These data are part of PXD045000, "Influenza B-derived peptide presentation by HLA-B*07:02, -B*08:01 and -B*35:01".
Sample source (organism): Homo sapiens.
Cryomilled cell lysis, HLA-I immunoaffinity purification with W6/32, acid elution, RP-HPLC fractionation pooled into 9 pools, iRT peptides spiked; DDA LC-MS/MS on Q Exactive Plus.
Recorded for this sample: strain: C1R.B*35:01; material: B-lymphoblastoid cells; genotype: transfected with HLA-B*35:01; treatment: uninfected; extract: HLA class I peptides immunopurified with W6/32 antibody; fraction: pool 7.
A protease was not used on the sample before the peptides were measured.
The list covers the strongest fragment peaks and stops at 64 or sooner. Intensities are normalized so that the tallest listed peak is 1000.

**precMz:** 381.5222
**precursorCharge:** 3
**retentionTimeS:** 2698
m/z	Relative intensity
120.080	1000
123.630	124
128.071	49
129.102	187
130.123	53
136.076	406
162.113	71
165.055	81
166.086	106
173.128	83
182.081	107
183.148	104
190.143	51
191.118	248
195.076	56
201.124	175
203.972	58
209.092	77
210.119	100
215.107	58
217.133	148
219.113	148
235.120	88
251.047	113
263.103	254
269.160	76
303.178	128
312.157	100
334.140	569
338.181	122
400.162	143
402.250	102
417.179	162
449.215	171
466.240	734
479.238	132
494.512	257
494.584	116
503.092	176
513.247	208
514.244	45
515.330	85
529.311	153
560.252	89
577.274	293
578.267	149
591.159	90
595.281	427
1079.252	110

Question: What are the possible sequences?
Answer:
- AFDLTEQRY [0.99]

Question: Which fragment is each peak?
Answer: 120.080 -> imm F | 136.076 -> imm Y | 182.081 -> y1 | 191.118 -> a2 | 219.113 -> b2 | 263.103 -> int(FD) | 334.140 -> b3 | 338.181 -> y2 | 449.215 -> y3-17 | 466.240 -> y3 | 577.274 -> y4-18 | 595.281 -> y4

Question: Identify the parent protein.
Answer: Serine/threonine-protein kinase tousled-like 2 (TLK2, Q86UE8), residues 479 to 487.

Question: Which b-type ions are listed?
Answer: b2 and b3.

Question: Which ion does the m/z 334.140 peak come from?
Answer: The peak at m/z 334.140 is assigned to b3, which represents the first 3 residues (AFD), charge 1+.